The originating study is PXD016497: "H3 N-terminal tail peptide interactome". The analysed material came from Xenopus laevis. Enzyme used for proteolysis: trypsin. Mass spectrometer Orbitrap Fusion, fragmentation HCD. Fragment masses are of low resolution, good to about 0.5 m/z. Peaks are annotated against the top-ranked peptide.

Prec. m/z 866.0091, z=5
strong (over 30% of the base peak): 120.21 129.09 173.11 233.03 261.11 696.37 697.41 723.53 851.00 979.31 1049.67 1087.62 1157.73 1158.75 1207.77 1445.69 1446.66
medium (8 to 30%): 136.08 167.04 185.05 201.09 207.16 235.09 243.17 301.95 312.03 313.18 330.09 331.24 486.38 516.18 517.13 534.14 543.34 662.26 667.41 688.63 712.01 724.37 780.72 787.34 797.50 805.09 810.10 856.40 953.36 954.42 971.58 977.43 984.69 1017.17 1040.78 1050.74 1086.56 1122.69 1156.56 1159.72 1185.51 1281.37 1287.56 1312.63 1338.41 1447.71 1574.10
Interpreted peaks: {"y6": 696.37, "y8": 971.58, "y8 2+": 486.38, "y9": 1086.56, "y10": 1185.51, "y12": 1445.69, "y12 2+": 723.53, "y17 2+": 1040.78, "y24 3+": 984.69, "y25 3+": 1017.17, "b2": 261.11, "y1-H2O": 129.09, "b2-H2O": 243.17, "b5-H2O": 534.14, "a2": 233.03, "immonium F": 120.21, "immonium Y": 136.08, "y12 13C": 1446.66}
Possible peptides: {"EMFSGMLQSVAPPHEEFTDIKEVYDPYVDFKPFMSSK": "90%"}
Modified residues: none
Monoisotopic mass: 4325.0047 Da
Error: +1.0 ppm
Matched intensity: 35%
Cleavages seen: 9 of 36
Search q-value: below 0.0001